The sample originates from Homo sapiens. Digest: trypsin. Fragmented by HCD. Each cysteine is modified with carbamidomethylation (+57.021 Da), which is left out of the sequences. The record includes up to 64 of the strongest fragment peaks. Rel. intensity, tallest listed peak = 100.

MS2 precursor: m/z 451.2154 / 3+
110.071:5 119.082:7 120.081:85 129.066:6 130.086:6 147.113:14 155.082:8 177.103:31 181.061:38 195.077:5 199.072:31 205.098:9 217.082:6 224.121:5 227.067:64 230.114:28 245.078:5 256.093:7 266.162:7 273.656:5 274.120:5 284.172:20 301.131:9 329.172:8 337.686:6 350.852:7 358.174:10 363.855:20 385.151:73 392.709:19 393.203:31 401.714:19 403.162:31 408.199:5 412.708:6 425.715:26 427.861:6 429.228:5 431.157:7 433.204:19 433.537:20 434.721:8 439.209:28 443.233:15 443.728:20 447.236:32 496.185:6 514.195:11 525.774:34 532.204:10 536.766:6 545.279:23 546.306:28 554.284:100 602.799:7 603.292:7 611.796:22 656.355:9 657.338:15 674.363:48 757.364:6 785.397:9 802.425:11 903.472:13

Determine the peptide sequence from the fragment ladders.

Since the precursor at m/z 451.2154 has charge 3+, its neutral mass is 1350.624 Da.

y series from the C-terminal end, starting value H2O + H+ (19.018):
y1 147.113: +128.095 = K
y2 284.172: +137.059 = H
y3 447.236: +163.064 = Y
y4 546.306: +99.070 = V
y5 674.363: +128.057 = Q
y6 802.425: +128.062 = Q
y7 903.472: +101.047 = T
How far from the last y ion to MH+? 448.16 = residues not identified by this step

That gives {448.16}TQQVYHK; these steps do not settle the rest.

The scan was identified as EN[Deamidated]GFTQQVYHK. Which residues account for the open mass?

The gap of 448.16 is EN[Deamidated]GF, calculated 448.159.
Calculated mass 1350.620 Da; observed 1350.624 Da.

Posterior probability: 0.99
Identified fragments: 147.113 y1, 284.172 y2, 447.236 y3, 224.121 y3²⁺, 546.306 y4, 273.656 y4²⁺, 674.363 y5, 337.686 y5²⁺, 802.425 y6, 401.714 y6²⁺, 903.472 y7, 525.774 y8²⁺, 350.852 y8³⁺, 554.284 y9²⁺, 611.796 y10²⁺, 408.199 y10³⁺, 245.078 b2, 130.086 y1-NH3, 266.162 y2-H2O, 429.228 y3-H2O, 657.338 y5-NH3, 329.172 y5-NH3²⁺, 785.397 y6-NH3, 393.203 y6-NH3²⁺, 443.233 y7-H2O²⁺, 443.728 y7-NH3²⁺, 545.279 y9-H2O²⁺, 602.799 y10-H2O²⁺, 227.067 b2-H2O, 431.157 b4-H2O, 532.204 b5-H2O, 217.082 a2, 177.103 int GF-CO, 205.098 int GF, 230.114 int TQ, 301.131 int YH, 358.174 int TQQ, 110.071 imm(H), 120.081 imm(F)